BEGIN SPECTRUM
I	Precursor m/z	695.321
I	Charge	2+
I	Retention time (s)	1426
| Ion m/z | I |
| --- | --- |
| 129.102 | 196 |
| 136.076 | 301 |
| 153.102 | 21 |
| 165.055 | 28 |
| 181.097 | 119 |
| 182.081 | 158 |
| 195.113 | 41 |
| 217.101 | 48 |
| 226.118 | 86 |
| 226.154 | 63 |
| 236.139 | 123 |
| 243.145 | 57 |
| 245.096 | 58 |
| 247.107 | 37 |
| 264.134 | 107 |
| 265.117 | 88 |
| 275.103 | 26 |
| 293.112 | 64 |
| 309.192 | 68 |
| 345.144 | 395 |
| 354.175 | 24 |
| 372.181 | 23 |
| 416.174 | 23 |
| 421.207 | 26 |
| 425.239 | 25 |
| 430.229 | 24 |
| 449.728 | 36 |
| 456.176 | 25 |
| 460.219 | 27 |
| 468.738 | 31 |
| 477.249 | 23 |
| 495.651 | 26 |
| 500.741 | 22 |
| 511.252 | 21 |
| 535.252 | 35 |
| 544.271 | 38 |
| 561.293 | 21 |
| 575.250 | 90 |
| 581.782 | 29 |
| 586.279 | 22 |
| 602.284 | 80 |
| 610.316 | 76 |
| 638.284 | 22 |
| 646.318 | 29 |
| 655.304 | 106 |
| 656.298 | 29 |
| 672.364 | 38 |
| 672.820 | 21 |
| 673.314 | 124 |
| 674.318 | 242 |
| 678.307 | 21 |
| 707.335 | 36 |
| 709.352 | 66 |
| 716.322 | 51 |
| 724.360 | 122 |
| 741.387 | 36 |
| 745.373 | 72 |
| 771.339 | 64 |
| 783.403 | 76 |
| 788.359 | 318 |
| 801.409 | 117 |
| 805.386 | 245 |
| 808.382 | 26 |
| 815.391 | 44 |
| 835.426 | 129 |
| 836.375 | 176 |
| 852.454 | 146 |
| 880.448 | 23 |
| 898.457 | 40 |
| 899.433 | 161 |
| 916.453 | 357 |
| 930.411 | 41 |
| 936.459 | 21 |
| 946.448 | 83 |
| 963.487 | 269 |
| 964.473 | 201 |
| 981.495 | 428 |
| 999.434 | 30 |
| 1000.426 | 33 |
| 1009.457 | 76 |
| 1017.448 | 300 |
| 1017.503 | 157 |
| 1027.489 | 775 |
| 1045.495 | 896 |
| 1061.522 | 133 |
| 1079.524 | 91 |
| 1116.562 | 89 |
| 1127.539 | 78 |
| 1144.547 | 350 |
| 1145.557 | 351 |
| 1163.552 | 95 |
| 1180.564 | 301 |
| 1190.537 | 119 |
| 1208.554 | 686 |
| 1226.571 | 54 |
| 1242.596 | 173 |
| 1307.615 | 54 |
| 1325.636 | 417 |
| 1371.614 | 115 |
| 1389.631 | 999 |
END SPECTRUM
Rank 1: M[+15.9949]PKSDVNKEYY - 0.99
Modified residues: oxidation on M1; Chemical formula: C61H92N14O21S; Calculated monoisotopic mass: 1388.6282 Da; Intensity explained: 67%; Protein: Pre-mRNA-splicing factor RBM22 (RBM22, Q9NW64); Location: 107-117; Species: Homo sapiens; Observed mass: 1388.627 Da; Residues whose order the peaks leave open: none
Peak assignments: 1389.63 -> parent, 1045.50 -> b(9), 1027.49 -> b(9)-H2O, 1208.55 -> b(10), 981.50 -> b(9)-CH4SO, 345.14 -> y(2), 916.45 -> b(8), 1145.56 -> y(9), 788.36 -> b(7), 1180.56 -> a(10), 136.08 -> immonium Y, 1017.45 -> y(8), 674.32 -> b(6), 1242.60 -> y(10), 899.43 -> b(8)-NH3, 182.08 -> y(1), 1017.50 -> a(9), 852.45 -> b(8)-CH4SO, 724.36 -> b(7)-CH4SO, 1190.54 -> b(10)-H2O, 181.10 -> b(2)-CH4SO, 575.25 -> b(5), 265.12 -> EY-CO internal, 602.28 -> y(4), 1127.54 -> y(9)-H2O, 610.32 -> b(6)-CH4SO, 309.19 -> b(3)-CH4SO, 293.11 -> EY internal, 771.34 -> b(7)-NH3, 226.15 -> PK internal, 245.10 -> b(2), 243.15 -> NK internal, 716.32 -> y(5), 217.10 -> a(2), 815.39 -> y(6), 930.41 -> y(7), 449.73 -> b(8)-H2O²⁺, 535.25 -> NKEY internal, 1000.43 -> y(8)-NH3, 999.43 -> y(8)-H2O, 646.32 -> a(6), 656.30 -> b(6)-H2O, 460.22 -> b(4), 275.10 -> EY-H2O internal, 421.21 -> KEY internal, 456.18 -> y(3)-H2O, 430.23 -> KSDV internal, 416.17 -> SDVN internal, 511.25 -> b(5)-CH4SO

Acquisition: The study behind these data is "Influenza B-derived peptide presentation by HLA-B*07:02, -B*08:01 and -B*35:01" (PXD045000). This sample is of Homo sapiens origin. Sample details: strain: C1R.B*35:01; material: B-lymphoblastoid cells; genotype: transfected with HLA-B*35:01; treatment: uninfected; extract: HLA class I peptides immunopurified with W6/32 antibody; fraction: pool 1. The peptides were not produced by a protease digestion step. Which instrument? Q Exactive.